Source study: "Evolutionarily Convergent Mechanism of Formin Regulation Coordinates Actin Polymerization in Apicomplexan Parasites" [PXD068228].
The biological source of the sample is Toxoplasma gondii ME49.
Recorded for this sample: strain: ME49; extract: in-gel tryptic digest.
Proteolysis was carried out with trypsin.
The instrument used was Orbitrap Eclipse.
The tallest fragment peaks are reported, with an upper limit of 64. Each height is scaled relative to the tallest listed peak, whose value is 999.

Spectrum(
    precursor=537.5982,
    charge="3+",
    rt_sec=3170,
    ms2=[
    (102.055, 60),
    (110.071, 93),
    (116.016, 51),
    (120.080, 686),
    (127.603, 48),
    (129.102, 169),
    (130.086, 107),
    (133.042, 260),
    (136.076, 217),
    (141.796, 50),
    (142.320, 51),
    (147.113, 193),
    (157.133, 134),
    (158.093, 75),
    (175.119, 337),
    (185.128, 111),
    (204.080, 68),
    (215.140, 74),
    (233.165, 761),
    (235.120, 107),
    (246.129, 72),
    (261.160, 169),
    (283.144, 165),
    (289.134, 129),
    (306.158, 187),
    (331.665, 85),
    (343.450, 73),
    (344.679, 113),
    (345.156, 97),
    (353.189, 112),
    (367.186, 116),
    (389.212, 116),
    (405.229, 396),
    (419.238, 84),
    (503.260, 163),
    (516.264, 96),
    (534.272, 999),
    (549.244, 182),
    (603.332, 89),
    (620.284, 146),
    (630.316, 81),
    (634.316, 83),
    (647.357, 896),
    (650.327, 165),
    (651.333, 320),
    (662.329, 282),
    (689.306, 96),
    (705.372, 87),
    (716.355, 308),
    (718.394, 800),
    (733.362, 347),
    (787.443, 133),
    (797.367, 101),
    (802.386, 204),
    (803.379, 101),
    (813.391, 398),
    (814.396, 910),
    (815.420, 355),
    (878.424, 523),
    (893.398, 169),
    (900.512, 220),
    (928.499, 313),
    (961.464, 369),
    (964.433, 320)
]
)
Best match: LPHANEAC[Carbamidomethyl]ALEVMR
Assignment confidence: confident, 99%
Mods: carbamidomethylation on C8 | Precursor mass error: +1.4 ppm | Matched intensity: 47% | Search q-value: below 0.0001 | Neutral mass: 1609.773 Da | Order not fixed by the main ion series: L1-A4, N5-E6
Assignments: 534.272: y4+ | 647.357: y5+ | 718.394: y6+ | 878.424: y7+ | 405.229: y3+ | 733.362: b7+ | 175.119: y1+ | 964.433: b9+ | 662.329: b6+ | 133.042: imm. C(cam) | 306.158: y2+ | 549.244: PHANE internal | 893.398: b8+ | 620.284: PHANEA internal | 157.133: AL-CO internal | 289.134: y2-NH3+ | 367.186: b7++ | 185.128: AL internal | 235.120: PH internal | 516.264: y4-H2O+ | 110.071: imm. H | 705.372: a7+ | 331.665: b6++ | 419.238: b4+ | 158.093: y1-NH3+ | 102.055: imm. E
Another precursor seems to contribute: LFYFNNQK, charge 2, m/z 537.27; its peaks: 147.113: y1+ | 261.160: b2+ | 389.212: y3+ | 503.260: y4+ | 650.327: y5+ | 813.391: y6+